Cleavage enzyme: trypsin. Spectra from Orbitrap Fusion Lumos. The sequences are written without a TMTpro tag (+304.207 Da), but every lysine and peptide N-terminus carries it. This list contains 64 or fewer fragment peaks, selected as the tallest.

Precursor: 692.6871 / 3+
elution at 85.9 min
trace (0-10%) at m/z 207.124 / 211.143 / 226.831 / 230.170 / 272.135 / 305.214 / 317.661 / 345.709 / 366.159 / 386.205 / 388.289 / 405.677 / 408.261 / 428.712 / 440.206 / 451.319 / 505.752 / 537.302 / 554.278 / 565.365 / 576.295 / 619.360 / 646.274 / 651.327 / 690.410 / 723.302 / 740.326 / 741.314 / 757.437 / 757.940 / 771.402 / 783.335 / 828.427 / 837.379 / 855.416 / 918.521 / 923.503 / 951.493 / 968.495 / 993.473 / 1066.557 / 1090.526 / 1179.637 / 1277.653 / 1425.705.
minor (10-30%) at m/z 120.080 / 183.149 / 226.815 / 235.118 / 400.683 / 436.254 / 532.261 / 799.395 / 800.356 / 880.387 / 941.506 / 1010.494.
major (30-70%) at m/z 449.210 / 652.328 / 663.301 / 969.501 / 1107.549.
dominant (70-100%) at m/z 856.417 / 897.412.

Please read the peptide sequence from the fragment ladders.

Since the precursor at m/z 692.6871 has charge 3+, its neutral mass is 2075.039 Da.

y series, read from the C-terminus, starting from water plus a proton (19.018):
y? 532.261: +513.243 = an unread stretch
y? 663.301: +131.040 = M
y? 800.356: +137.055 = H
y? 897.412: +97.056 = P
y? 1010.494: +113.082 = L/I
y? 1107.549: +97.055 = P
y? 1277.653: +170.104 = possibly A + V, or G + L/I (order not shown)
Remainder from the last y ion to MH+: 798.39 = an unread stretch

The b-ion series, read from the N-terminus, with a start of 1.007 (one proton):
b1 436.254: +435.247 = M with the terminal +304.21
b2 537.302: +101.048 = T
b3 652.328: +115.026 = D
b4 799.395: +147.067 = F
b5 856.417: +57.022 = G
b6 969.501: +113.084 = L/I
b7 1066.557: +97.056 = P
b8 1179.637: +113.080 = L/I

These steps get as far as MTDFGLPLPHM{513.243}, leaving the gaps open. L = Leu or Ile.

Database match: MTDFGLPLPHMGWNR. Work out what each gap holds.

GWNR accounts for the 513.243 gap (calc. 513.245).
Whole peptide: calculated 2075.041 Da, measured 2075.039.

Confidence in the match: very high, 99%
Fragment ions:
imm. F 120.080
internal LP-28 183.149
internal PH-28 207.124
internal LP 211.143
internal PH 235.118
y2-17 272.135
intact tag 305.214
internal PHM 366.159
y6^2+ 400.683
a1 408.261
b1 436.254
y7^2+ 449.210
y8^2+ 505.752
y4 532.261
b2 537.302
y9^2+ 554.278
internal PLPHM 576.295
y5-17 646.274
b3 652.328
y5 663.301
internal PHMGWN 723.302
a4 771.402
y6-17 783.335
b4 799.395
y6 800.356
a5 828.427
b5 856.417
y7-17 880.387
y7 897.412
a6 941.506
b6-18 951.493
b6 969.501
y8-17 993.473
y8 1010.494
b7 1066.557
y9-17 1090.526
y9 1107.549
b8 1179.637
y11 1277.653